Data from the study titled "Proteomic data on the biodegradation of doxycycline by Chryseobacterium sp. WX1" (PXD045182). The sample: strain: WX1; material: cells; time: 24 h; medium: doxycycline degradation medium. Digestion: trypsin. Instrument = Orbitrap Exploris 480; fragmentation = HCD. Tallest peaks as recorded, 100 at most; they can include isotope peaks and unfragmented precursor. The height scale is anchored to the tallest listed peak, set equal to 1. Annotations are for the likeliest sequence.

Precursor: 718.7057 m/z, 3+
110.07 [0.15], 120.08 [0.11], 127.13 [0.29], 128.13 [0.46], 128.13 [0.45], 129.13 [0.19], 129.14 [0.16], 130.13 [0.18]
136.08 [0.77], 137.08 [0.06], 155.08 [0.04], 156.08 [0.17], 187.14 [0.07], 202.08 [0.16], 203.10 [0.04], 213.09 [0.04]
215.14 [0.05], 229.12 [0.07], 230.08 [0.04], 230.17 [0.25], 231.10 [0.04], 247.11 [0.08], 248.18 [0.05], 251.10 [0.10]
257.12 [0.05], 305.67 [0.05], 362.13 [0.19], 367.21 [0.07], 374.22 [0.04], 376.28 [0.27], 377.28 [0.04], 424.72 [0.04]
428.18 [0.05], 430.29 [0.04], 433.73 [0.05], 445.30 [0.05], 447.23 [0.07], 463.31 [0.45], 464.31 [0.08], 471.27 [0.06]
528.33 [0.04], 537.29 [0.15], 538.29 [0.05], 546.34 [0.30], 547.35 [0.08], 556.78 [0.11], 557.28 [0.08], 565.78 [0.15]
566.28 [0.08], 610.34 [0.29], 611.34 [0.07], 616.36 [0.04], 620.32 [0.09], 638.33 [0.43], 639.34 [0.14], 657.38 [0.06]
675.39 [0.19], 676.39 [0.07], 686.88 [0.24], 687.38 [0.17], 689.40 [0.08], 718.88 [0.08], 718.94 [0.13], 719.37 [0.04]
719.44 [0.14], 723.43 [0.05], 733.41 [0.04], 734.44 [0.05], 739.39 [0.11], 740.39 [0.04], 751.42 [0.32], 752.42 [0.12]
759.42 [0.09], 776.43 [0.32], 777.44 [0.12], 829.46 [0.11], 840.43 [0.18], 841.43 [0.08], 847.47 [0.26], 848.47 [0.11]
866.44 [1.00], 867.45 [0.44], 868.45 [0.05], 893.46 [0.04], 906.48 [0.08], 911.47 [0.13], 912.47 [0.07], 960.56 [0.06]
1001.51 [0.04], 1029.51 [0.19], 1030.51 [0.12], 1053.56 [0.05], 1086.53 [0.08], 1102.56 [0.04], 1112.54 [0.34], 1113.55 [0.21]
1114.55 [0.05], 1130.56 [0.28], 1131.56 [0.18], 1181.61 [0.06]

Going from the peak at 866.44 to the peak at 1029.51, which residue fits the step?
Subtraction gives 163.07, which matches the residue mass of tyrosine (Y) (163.06).

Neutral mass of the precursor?
Neutral mass = 3 × (m/z − 1.00728) = 2153.095 Da.

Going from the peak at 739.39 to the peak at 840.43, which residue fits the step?
Delta = 101.04; match: threonine (T) (residue mass 101.05).

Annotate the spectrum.
127.13 = reporter | 128.13 = reporter | 128.13 = reporter | 129.13 = reporter | 129.14 = reporter | 130.13 = reporter | 136.08 = Imm-Y | 137.08 = Imm-Y isotope | 187.14 = int. TI-CO | 203.10 = int. TE-CO | 213.09 = int. TE-H2O | 215.14 = int. TI | 229.12 = int. ID | 230.17 = whole tag | 231.10 = int. TE | 251.10 = int. SY | 305.67 = y3++ | 374.22 = b2 | 376.28 = y1 | 377.28 = y1 isotope | 445.30 = y2-H2O | 447.23 = y6-H2O++ | 463.31 = y2 | 464.31 = y2 isotope | 537.29 = b3 | 538.29 = b3 isotope | 546.34 = y3-CH4SO | 547.35 = y3-CH4SO isotope | 610.34 = y3 | 611.34 = y3 isotope | 620.32 = b4-H2O | 638.33 = b4 | 639.34 = b4 isotope | 675.39 = y4-CH4SO | 676.39 = y4-CH4SO isotope | 723.43 = a5 | 733.41 = b5-H2O | 739.39 = y4 | 740.39 = y4 isotope | 751.42 = b5 | 752.42 = b5 isotope | 776.43 = y5-CH4SO | 777.44 = y5-CH4SO isotope | 840.43 = y5 | 841.43 = y5 isotope | 847.47 = y6-CH4SO | 848.47 = y6-CH4SO isotope | 866.44 = b6 | 867.45 = b6 isotope | 868.45 = b6 2nd isotope | 893.46 = y6-H2O | 911.47 = y6 | 912.47 = y6 isotope | 960.56 = y7-CH4SO | 1001.51 = a7 | 1029.51 = b7 | 1030.51 = b7 isotope | 1102.56 = a8 | 1112.54 = b8-H2O | 1113.55 = b8-H2O isotope | 1114.55 = b8-H2O 2nd isotope | 1130.56 = b8 | 1131.56 = b8 isotope

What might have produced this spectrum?
1. [TMT6plex]-GSYTIDYTIATEM[Oxidation]SK[TMT6plex] | confident, 99%

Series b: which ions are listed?
b2, b3, b4, b5, b6, b7 and b8.

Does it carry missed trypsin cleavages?
No.

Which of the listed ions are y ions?
y1, y2, y3, y4, y5 and y6.